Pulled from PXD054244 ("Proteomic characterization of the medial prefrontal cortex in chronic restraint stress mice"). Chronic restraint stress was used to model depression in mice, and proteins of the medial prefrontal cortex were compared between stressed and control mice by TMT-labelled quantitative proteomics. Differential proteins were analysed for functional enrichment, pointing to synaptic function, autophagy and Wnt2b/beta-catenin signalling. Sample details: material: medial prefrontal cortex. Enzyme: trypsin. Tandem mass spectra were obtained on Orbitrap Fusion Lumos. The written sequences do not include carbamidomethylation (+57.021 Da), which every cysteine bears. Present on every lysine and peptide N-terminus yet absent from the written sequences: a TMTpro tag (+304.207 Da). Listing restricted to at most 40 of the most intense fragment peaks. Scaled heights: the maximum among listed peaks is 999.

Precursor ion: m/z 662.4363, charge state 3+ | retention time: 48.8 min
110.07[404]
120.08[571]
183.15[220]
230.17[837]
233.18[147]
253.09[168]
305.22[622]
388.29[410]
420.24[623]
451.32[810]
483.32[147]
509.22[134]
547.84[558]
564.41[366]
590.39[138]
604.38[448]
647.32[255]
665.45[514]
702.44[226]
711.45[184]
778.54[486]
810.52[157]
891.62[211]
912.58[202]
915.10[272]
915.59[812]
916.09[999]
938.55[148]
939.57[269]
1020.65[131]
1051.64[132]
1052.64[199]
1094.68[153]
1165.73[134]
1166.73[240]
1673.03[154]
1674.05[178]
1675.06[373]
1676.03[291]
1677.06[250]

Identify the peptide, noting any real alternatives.
DLKEILTLK
Est. probability: 99%
Next best: none

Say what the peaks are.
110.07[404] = ?
120.08[571] = ?
183.15[220] = ?
230.17[837] = ?
233.18[147] = ?
253.09[168] = ?
305.22[622] = cleaved tag
388.29[410] = ?
420.24[623] = b1
451.32[810] = y1
483.32[147] = b3^2
509.22[134] = ?
547.84[558] = b4^2
564.41[366] = y2
590.39[138] = ?
604.38[448] = b5^2
647.32[255] = ?
665.45[514] = y3
702.44[226] = b7-18^2
711.45[184] = b7^2
778.54[486] = y4
810.52[157] = ?
891.62[211] = y5
912.58[202] = ?
915.10[272] = ?
915.59[812] = ?
916.09[999] = ?
938.55[148] = ?
939.57[269] = ?
1020.65[131] = ?
1051.64[132] = ?
1052.64[199] = ?
1094.68[153] = b4
1165.73[134] = ?
1166.73[240] = ?
1673.03[154] = ?
1674.05[178] = ?
1675.06[373] = ?
1676.03[291] = ?
1677.06[250] = ?

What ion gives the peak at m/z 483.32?
That's b3^2 at m/z 483.32, in other words the first 3 residues (DLK), charge 2+.